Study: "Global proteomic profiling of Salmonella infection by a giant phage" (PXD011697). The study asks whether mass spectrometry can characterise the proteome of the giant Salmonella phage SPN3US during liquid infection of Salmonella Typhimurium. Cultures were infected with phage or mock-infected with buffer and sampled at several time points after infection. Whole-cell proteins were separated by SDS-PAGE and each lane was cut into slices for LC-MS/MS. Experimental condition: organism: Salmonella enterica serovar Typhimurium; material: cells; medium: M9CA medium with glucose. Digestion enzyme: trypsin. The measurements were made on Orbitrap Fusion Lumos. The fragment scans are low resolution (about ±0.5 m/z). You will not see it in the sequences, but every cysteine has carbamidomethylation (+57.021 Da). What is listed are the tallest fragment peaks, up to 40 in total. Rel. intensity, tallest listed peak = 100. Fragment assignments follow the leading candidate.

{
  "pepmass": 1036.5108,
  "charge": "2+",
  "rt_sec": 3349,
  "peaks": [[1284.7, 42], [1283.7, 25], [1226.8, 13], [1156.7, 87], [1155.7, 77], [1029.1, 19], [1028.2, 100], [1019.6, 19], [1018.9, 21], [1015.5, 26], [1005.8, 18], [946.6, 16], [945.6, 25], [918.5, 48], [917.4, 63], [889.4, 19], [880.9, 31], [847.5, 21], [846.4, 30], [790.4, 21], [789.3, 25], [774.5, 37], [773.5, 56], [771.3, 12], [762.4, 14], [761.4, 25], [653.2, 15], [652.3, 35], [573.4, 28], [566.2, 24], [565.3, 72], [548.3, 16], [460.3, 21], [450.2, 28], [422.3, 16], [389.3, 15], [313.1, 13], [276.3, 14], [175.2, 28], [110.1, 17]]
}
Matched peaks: y1 +R (175.2); y2 +T (276.3); y3 +L (389.3); y4 +A (460.3); y5 +I (573.4); y7 +AE (773.5); y9 +GD (945.6); y11 +PL (1155.7); y12 +A (1226.8); y13 +G (1283.7); y17++ (880.9); b3 +[Delta:H(2)C(2)]-QGT (313.1); b4 +H (450.2); b5 +D (565.3); b6 +S (652.3); b7 +H (789.3); b8 +G (846.4); b9 +A (917.4); b5-NH3 (548.3); b7-H2O (771.3); a4 (422.3); a7 (761.4); a9 (889.4); imm H (110.1); b5 iso1 (566.2); b6 iso1 (653.2); b8 iso1 (847.5); y9 iso1 (946.6)
Match: [Delta:H(2)C(2)]-QGTHDSHGAPLGDAEIALTR (good, 90%)
Theoretical neutral mass: 2071.0083 Da
Mass error: -0.6 ppm
Bonds covered: 14 of 19
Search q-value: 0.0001